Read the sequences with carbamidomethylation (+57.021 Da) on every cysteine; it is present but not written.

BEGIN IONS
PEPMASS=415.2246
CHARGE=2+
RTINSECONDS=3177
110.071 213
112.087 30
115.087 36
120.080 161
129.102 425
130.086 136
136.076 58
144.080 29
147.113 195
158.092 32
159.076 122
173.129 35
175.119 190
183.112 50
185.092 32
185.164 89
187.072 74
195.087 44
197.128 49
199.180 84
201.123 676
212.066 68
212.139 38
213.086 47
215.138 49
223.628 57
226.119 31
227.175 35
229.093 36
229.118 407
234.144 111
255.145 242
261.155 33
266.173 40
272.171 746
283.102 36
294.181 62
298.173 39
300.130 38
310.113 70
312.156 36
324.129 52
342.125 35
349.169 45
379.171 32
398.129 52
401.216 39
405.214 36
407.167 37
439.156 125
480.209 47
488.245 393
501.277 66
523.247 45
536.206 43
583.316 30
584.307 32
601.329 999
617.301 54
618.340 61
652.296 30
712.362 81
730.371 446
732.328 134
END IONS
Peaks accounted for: 175.119 [y1 +R]; 272.171 [y2 +P]; 401.216 [y3 +E]; 488.245 [y4 +S]; 601.329 [y5 +L]; 730.371 [y6 +E]; 229.118 [b2 +VE]; 158.092 [y1-17]; 255.145 [y2-17]; 583.316 [y5-18]; 584.307 [y5-17]; 712.362 [y6-18]; 201.123 [a2]; 112.087 [R-17 immonium]
What it could be:
- VELSEPR (prob. 99%)
Mods: none
Chemical formula: C35H60N10O13
Explained intensity: 55%
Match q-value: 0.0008
Organism: Mus musculus
Precursor neutral mass: 828.435 Da

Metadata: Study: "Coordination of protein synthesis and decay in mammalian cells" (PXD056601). The sample under study is from Mus musculus. The digestion used trypsin. Mass spectrometer: Orbitrap Exploris 480. Fragmentation method: HCD.